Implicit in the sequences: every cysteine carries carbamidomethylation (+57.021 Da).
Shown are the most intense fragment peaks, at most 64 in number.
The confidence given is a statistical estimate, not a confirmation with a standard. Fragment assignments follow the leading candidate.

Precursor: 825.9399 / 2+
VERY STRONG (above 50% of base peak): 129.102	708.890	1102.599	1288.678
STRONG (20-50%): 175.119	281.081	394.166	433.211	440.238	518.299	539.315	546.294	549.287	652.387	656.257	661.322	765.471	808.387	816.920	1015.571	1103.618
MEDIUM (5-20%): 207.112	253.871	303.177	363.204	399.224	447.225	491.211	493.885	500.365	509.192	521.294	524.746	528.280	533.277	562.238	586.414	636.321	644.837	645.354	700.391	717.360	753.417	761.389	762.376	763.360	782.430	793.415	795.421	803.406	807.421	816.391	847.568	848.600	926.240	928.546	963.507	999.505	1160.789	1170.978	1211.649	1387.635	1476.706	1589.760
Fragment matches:
* 1288.678 = y10
* 1102.599 = y9
* 708.890 = y11++
* 816.920 = precursor-H2O++
* 1015.571 = y8
* 440.238 = y3
* 549.287 = b4
* 765.471 = y6
* 652.387 = y5
* 539.315 = y4
* 175.119 = y1
* 363.204 = b3
* 521.294 = y4-H2O
* 303.177 = y2
* 782.430 = y12++
* 928.546 = y7
* 999.505 = b8
* 1211.649 = b10
* 700.391 = y11-NH3++
* 636.321 = b5
* 207.112 = a2
* 644.837 = y10++
Candidate: SFKWSSYLLVHQR
Assignment confidence: 0.99
Precursor mass error: -1.6 ppm
Backbone bonds with an ion: 12 of 12
Stretches of unproven order: none

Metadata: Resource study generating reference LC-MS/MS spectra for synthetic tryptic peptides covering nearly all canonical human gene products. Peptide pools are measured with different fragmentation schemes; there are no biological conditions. Fragmentation technique: HCD. Sample: chemically synthesised peptides.